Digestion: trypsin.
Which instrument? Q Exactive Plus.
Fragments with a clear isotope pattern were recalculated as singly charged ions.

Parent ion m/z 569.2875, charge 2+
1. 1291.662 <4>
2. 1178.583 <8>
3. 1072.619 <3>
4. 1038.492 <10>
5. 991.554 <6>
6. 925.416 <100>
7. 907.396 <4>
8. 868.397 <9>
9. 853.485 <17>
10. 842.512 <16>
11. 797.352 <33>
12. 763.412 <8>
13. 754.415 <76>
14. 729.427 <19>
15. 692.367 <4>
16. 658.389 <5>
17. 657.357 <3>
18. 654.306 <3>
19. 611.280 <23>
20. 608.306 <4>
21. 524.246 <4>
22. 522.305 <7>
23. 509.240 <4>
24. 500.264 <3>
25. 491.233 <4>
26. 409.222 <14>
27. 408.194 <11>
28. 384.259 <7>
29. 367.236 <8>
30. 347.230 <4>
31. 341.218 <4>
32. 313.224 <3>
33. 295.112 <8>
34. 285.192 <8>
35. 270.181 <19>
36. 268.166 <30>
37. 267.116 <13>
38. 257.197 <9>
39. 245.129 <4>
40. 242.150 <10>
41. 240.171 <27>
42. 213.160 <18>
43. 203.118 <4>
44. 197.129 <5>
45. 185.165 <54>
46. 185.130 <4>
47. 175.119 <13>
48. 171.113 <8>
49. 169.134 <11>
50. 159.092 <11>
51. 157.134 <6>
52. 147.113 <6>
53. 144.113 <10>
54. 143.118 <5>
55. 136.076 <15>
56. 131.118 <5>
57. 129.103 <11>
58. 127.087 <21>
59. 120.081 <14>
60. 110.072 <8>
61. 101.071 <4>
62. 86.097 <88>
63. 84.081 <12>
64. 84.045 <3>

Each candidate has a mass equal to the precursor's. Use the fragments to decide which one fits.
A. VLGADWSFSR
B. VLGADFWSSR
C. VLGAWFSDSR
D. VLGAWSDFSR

Answer: D

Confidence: 0.99
Identified fragments:
175.12 y(1)
409.22 y(3)
524.25 y(4)
611.28 y(5)
797.35 y(6)
868.40 y(7)
925.42 y(8)
1038.49 y(9)
213.16 b(2)
270.18 b(3)
341.22 b(4)
245.13 y(2)-NH3
907.40 y(8)-H2O
185.17 a(2)
313.22 a(4)
143.12 internal LG-CO
171.11 internal LG
242.15 internal LGA
86.10 imm(L/I)
120.08 imm(F)
159.09 imm(W)